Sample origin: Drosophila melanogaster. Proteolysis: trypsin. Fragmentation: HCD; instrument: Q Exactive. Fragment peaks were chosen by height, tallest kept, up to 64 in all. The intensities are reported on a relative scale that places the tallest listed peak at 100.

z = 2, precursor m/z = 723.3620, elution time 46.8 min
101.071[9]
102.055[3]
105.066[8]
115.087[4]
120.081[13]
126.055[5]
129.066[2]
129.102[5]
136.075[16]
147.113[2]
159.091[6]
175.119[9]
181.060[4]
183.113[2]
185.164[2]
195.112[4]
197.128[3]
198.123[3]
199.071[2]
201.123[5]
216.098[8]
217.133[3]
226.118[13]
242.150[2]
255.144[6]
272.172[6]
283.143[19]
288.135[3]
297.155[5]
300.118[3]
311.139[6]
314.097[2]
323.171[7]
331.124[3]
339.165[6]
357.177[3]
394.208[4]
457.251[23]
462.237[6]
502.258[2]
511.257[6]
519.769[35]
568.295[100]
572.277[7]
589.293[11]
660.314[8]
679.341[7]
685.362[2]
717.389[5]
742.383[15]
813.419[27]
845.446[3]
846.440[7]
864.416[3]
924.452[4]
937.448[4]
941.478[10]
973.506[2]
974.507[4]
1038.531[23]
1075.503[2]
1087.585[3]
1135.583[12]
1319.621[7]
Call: FYPPQAGLDANPR, near certain, 99%
Modifications: none
Chemical formula: C66H96N18O19
Precursor error: -0.3 ppm
Matched peaks: y11++ (568.295); y10++ (519.769); y8 (813.419); y4 (457.251); y10 (1038.531); a2 (283.143); immonium Y (136.075); y7 (742.383); immonium F (120.081); internal PQ (226.118); y11 (1135.583); y9 (941.478); immonium Q (101.071); y1 (175.119); y5 (572.277); internal PPQ (323.171); y2-NH3 (255.144); y9-H2O++ (462.237); y10-NH3++ (511.257); y2 (272.172); b2 (311.139); internal PQA (297.155); y9-NH3 (924.452); internal PPQA (394.208); internal PP (195.112); internal PQ-CO (198.123); internal AGLD (357.177); internal AG (129.066); internal AGL (242.150); y6 (685.362)